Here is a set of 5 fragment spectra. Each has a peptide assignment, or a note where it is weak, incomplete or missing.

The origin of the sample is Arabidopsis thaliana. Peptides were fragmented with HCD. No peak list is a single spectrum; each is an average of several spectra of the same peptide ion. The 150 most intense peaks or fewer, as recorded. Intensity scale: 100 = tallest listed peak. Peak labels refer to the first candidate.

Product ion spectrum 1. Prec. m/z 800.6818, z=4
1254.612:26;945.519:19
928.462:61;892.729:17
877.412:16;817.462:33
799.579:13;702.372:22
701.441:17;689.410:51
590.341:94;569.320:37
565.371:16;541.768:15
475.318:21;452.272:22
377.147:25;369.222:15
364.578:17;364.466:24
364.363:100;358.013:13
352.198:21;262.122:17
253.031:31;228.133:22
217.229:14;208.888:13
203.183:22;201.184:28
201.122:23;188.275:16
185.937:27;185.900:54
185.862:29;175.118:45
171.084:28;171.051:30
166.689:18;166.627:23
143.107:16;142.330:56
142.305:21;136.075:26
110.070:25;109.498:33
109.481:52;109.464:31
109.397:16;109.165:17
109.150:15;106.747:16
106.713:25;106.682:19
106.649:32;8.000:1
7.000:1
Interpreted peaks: Imm-H = 110.070; Imm-Y = 136.075; y1 = 175.118; NFD internal = 377.147; b2 = 475.318; b3 = 590.341; b4 = 689.410; y5 = 702.372; b5 = 817.462; y7 = 928.462; b6 = 945.519; y10 = 1254.612
First choice: (itraq8)-GIDVQQVSLVINFDLPTQPENYLHR, probability 90%

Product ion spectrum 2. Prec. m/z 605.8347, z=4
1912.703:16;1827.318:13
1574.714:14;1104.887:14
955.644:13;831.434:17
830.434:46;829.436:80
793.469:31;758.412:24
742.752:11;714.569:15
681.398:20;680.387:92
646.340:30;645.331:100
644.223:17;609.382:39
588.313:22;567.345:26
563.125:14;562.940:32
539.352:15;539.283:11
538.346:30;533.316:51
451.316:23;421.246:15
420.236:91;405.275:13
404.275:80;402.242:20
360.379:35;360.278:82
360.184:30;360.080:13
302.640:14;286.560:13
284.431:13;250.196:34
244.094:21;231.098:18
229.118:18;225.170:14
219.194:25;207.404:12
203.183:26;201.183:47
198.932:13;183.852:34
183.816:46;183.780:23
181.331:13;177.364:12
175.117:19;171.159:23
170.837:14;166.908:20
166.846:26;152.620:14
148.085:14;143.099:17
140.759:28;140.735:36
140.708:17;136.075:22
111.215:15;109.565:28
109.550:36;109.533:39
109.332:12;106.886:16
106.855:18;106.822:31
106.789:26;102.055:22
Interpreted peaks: Imm-E = 102.055; b1 = 420.236; b1 13C = 421.246; y1 = 451.316; b2 = 533.316; y2 = 538.346; y2 13C = 539.352; y3 = 609.382; b3 = 680.387; b3 13C = 681.398; b4 = 793.469
First choice: (itraq8)-DLFLNTEEFIDAVASK(itraq8), probability 90%

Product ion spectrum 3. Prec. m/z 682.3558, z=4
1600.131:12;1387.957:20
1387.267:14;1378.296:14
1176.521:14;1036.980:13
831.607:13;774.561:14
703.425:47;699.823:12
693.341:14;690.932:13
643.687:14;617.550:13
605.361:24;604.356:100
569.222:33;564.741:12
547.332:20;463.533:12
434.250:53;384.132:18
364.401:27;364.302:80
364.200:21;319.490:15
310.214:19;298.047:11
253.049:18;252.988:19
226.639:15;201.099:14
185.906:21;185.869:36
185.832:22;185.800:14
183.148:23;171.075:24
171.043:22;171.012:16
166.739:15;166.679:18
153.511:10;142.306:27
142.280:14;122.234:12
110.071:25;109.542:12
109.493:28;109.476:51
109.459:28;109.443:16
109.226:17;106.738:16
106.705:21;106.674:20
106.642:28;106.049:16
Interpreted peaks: y1 = 106.049; Imm-H = 110.071; VPI internal = 310.214; MHD internal = 384.132; b1 = 434.250; b2 = 547.332; b3 = 604.356; b3 13C = 605.361; y7 = 693.341; b4 = 703.425
First choice: (itraq8)-ELGVPIVMHDYLTGGFTANTSLS, probability 90%

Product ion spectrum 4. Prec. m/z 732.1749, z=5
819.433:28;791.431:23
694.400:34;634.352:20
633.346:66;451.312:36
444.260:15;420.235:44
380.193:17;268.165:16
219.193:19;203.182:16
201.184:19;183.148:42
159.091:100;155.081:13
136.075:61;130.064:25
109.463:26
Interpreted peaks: Imm-Y = 136.075; PG internal = 155.081; Imm-W = 159.091; PLG internal = 268.165; PGPQ internal = 380.193; b1 = 420.235; y1 = 451.312; b3 = 633.346; b3 13C = 634.352; y4 = 694.400; a4 = 791.431; b4 = 819.433
First choice: (itraq8)-DVNWPLGWPIGGFPGPQGPYYC(cam)SIGADK(itraq8), probability 60%

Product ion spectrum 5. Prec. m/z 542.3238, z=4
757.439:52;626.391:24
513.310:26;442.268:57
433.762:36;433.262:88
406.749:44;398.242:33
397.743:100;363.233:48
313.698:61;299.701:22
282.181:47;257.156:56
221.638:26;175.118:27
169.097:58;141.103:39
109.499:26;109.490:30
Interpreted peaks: PA-CO internal = 141.103; PA internal = 169.097; y1 = 175.118; b1++ = 221.638; b2++ = 257.156; PAL internal = 282.181; b3++ = 313.698; b4++ = 363.233; b5-H2O++ = 397.743; b5-H2O++ 13C = 398.242; b5++ = 406.749; b6-H2O++ = 433.262; b6-H2O++ 13C = 433.762; b1 = 442.268; b2 = 513.310; b3 = 626.391; y7 = 757.439
First choice: (itraq8)-HAIVSAIAATAVPALVMAR, probability 90%